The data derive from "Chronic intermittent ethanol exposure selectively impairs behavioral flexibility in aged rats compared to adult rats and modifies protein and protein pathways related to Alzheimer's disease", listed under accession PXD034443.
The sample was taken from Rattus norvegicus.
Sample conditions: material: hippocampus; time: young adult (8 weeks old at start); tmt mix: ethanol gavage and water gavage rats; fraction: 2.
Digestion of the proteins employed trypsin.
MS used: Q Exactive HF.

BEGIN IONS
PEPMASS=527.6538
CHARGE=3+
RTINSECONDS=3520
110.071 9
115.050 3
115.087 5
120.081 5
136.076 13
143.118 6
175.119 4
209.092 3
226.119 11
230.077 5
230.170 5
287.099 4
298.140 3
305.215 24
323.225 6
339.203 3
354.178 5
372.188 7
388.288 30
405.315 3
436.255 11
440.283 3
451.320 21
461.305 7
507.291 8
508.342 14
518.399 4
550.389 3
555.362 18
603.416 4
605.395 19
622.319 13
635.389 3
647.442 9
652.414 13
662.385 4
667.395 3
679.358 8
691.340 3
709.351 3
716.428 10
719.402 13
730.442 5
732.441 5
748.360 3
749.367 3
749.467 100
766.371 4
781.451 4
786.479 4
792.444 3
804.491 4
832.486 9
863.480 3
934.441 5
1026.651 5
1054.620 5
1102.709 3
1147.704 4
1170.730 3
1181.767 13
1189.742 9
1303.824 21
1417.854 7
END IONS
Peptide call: GGDGLK[+304.2071]PPPIIGR
Certainty: 99%
Chemical formula: C65[13C]7H122N18[15N]2O19
Monoisotopic mass: 1579.9371 Da
Precursor error: +1.6 ppm
Explained intensity: 37%
Backbone bonds with an ion: 8 of 12
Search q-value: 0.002
Organism: Rattus norvegicus
Measured neutral mass: 1579.940 Da
Labelled peaks: 175.119 y1, 555.362 y5, 652.414 y6, 749.467 y7, 1181.767 y8, 115.050 b2, 230.077 b3, 287.099 b4, 832.486 b6, 635.389 y6-NH3, 732.441 y7-NH3, 804.491 a6, 603.416 GLK[+304.2071] internal, 305.215 tag ion